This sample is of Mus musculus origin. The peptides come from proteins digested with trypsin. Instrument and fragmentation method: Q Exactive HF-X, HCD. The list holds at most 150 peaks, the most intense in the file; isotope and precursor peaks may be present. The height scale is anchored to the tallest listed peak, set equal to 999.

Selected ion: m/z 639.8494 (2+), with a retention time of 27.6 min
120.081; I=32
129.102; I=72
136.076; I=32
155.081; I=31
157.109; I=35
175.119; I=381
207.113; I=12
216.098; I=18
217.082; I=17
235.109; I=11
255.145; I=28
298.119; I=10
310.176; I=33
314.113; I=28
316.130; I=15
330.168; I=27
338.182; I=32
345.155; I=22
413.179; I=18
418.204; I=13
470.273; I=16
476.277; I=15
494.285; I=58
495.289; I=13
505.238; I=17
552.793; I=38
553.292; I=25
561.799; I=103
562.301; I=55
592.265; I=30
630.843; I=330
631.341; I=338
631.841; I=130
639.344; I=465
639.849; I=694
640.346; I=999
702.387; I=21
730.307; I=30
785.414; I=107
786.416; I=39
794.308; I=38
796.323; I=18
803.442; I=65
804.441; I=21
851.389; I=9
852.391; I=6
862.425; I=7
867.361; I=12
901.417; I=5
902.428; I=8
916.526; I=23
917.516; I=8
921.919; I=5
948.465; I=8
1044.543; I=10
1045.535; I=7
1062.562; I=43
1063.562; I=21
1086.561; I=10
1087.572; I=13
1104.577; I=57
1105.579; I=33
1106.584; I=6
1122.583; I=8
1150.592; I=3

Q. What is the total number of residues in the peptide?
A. It contains 10 residues.

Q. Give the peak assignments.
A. Imm-Y at 136.08, y1-H2O at 157.11, y1 at 175.12, ELS internal at 330.17, b4 at 470.27, y3 at 494.29, y3 M+1 at 495.29, b9²⁺ at 552.79, b9²⁺ M+1 at 553.29, y9²⁺ at 561.80, y9²⁺ M+1 at 562.30, precursor-H2O²⁺ at 630.84, precursor-NH3²⁺ at 631.34, precursor-NH3²⁺ M+1 at 631.84, precursor²⁺ at 639.85, precursor²⁺ M+1 at 640.35, b7 at 785.41, b7 M+1 at 786.42, b9-H2O at 1086.56, b9 at 1104.58, b9 M+1 at 1105.58, b9 M+2 at 1106.58, y9 at 1122.58

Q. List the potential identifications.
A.
* RLAELSDYRR [98%]

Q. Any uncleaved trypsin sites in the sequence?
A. 2, after R1 and R9.